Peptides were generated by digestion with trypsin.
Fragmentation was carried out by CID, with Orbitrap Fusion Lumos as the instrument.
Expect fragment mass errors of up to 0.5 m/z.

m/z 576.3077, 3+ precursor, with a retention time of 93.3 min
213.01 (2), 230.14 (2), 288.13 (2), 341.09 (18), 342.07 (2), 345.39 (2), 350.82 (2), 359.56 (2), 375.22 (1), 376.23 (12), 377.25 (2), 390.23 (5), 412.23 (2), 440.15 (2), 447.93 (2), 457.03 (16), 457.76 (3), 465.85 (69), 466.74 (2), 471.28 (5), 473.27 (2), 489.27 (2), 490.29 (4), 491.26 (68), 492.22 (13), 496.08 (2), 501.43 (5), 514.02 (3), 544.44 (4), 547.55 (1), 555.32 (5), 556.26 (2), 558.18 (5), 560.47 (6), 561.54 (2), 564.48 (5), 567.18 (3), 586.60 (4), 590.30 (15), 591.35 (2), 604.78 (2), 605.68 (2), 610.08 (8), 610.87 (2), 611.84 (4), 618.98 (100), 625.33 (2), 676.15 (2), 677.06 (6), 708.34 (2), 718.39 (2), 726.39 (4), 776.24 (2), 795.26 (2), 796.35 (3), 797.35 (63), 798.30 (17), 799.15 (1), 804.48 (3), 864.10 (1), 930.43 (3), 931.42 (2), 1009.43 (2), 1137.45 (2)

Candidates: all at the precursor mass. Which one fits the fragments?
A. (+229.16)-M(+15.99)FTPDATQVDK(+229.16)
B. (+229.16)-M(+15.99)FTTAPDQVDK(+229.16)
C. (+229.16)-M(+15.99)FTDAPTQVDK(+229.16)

Answer: B

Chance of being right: 99%
Fragment assignments: 376.23 -> y1+ | 491.26 -> y2+ | 590.30 -> y3+ | 718.39 -> y4+ | 930.43 -> y6+ | 465.85 -> y6++ | 501.43 -> y7++ | 625.33 -> b3+ | 726.39 -> b4+ | 797.35 -> b5+ | 447.93 -> b6++ | 1009.43 -> b7+ | 618.98 -> b9++ | 708.34 -> b4-H2O+ | 390.23 -> b5-H2O++ | 610.08 -> b9-H2O++ | 457.03 -> y6-H2O++ or y6-NH3++ | 492.22 -> y2+ isotope | 591.35 -> y3+ isotope | 798.30 -> b5+ isotope | 931.42 -> y6+ isotope